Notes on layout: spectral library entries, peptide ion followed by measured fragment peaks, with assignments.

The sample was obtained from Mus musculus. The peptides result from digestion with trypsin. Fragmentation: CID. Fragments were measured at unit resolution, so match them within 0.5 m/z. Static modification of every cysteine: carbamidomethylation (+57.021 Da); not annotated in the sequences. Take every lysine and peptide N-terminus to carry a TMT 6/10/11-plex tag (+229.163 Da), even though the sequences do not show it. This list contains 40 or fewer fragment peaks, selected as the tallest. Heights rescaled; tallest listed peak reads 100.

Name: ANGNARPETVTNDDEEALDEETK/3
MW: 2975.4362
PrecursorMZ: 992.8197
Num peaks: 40
477.28 12 y2+
520.45 6 b8++
606.35 12 y3+
717.26 6 y4-H2O+
728.17 11 b12++
735.27 43 y4+
736.51 18
776.82 10 b13-NH3++ or b13-H2O++
785.24 44 b13++
785.98 42
796.30 7 b6-NH3+
834.45 14
843.15 100 b14++
850.40 25 y5+
907.33 10 b15++
908.10 11
958.11 31
963.38 24 y6+
972.31 57 b16++
978.34 18
981.25 20
987.09 12 parent-H2O+++
1007.70 25 b17++
1034.43 16 y7+
1035.56 9 y7+ 13C
1064.32 26 b18++
1113.16 15
1121.85 95 b19++
1186.50 18 b20++
1250.98 26 b21++
1292.57 23 y9+
1293.52 17 y9+ 13C
1374.52 8
1401.53 8
1407.62 19 y10+
1408.59 13 y10+ 13C
1409.51 6
1410.14 11
1410.93 24
1412.00 24
Assignment confidence: 99%

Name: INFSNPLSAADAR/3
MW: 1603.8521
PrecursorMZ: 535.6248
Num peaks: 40
246.17 10 y2+
337.22 9
346.29 6
361.17 21 y3+
391.82 10 y8-H2O++
394.29 19
400.77 68 y8++
403.24 7
432.16 34 y4+
433.18 5 y4+ 13C
451.78 55 b6++
457.53 17 y9++ or b2+
494.31 30
500.02 9
503.19 25 y5+
504.31 4 y5+ 13C
508.35 100 b7++
514.84 7
517.97 6
520.47 8
522.62 5
523.94 26
526.52 13
529.48 50 parent-H2O+++
543.00 15 b8-H2O++
551.86 38 b8++
578.51 68 b9-H2O++
587.20 5
590.14 80 y6+
591.40 10
604.16 9 b3+
614.28 26
622.85 22 b10++ or y12-H2O++
671.54 7 b11-H2O++
691.17 8 b4+
703.15 4 y7+
800.17 21 y8+
801.18 4 y8+ 13C
805.19 42 b5+
806.23 8 b5+ 13C
Assignment confidence: 99%

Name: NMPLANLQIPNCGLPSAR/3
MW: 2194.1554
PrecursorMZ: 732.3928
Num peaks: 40
430.19 93 y4+
431.17 26 y4+ 13C
433.25 7
435.88 9 b6++
486.41 77 y9++
492.20 26 b7++
492.88 16
514.15 5
542.38 49
543.49 19
547.87 11
556.42 47 b8++
600.09 6
603.36 5
606.89 9 y11++
612.75 100 b9++
613.43 97
685.21 6 b4+
700.22 6
700.87 5
711.67 15
720.99 7
756.32 8 b5+
788.77 7
798.63 15 b12++
826.24 11
869.62 11
870.41 10
871.33 5
882.95 37
883.89 79 b14++
971.33 95 y9+
972.49 65 y9+ 13C
983.31 6 b7+
1084.31 10 y10+
1085.41 10
1111.50 12 b8+
1112.56 11
1224.51 50 b9+
1225.80 51
Assignment confidence: 99%

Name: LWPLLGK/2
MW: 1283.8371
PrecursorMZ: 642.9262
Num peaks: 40
230.20 12
315.30 9 a1+
343.26 28 b1+
376.26 8 y1+
433.26 16 y2+
471.84 8 y6++
501.19 6 a2+
506.20 6
529.38 67 b2+
536.48 5
546.36 8 y3+
599.01 9
600.23 5
607.20 8
610.69 7
611.84 9
612.61 8
616.66 13
620.41 9
622.26 12
625.13 20
626.53 9 b3+
627.61 10
630.48 7
631.40 5
632.69 6
633.86 27 parent-H2O++
636.69 7
659.30 5 y4+
739.30 4
756.47 100 y5+
815.14 10
815.82 6
852.36 6
909.30 5
942.42 41 y6+
943.56 5 y6+ 13C
1127.72 12
1129.46 4
1130.70 6
Assignment confidence: 99%

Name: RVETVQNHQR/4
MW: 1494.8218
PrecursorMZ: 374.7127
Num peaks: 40
175.09 3 y1+
220.67 7
251.75 4
260.53 6
277.73 2
303.18 14 y2+
304.16 2
307.82 3
333.20 2
339.66 3
344.25 2
355.46 2
356.96 3
358.18 3
359.18 4
359.90 3
361.74 3
363.69 6
365.32 1
366.11 40
370.49 100 parent-H2O++++
371.32 1
383.58 8
385.75 1
389.31 11
392.97 11
398.64 6
404.36 2
407.82 9 b5++
416.19 5
435.69 3
440.08 5 y3+
441.48 12 y7++ or b9+++
447.23 5
471.84 14 b6++
480.37 13
487.74 1
520.13 3
528.81 21 b7++
554.06 3 y4+
Assignment confidence: 99%